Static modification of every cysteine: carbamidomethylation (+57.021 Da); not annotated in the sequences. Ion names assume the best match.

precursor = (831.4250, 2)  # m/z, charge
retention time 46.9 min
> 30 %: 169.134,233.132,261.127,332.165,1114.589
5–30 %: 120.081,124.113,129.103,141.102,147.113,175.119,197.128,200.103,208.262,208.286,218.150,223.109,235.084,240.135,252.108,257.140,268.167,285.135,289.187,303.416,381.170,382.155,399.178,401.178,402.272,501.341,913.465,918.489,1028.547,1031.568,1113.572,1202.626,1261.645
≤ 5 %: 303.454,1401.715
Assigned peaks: y1 (147.11) | y2 (218.15) | y3 (289.19) | y4 (402.27) | y5 (501.34) | y9 (918.49) | y10 (1031.57) | y12 (1202.63) | b2 (261.13) | b3 (332.17) | y1-H2O (129.10) | b2-CH4SO (197.13) | b3-CH4SO (268.17) | a2 (233.13) | internal AQ (200.10)
Match: M(+15.99)IAQGNLSNTDVLAAK [99%]
PTMs: oxidation on M1; Molecular formula: C69H120N20O25S; Backbone bonds with an ion: 10 of 15; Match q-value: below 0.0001; Source protein: Ubiquinol-cytochrome c reductase core protein 2 (UQCRC2, A0ABI7YQ76); Residues: 360-375; Organism: Felis catus; Residues whose order the peaks leave open: M1-I2, G5-N6, S8-D11

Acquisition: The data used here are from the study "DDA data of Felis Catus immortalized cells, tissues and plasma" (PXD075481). The origin of the sample is Felis catus. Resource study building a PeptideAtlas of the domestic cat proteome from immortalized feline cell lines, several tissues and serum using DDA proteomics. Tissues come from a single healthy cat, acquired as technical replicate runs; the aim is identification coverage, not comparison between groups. Conditions of this sample: material: brain tissue; health: healthy. The proteins were cleaved with trypsin. Fragmentation by HCD; spectra measured on Q Exactive HF.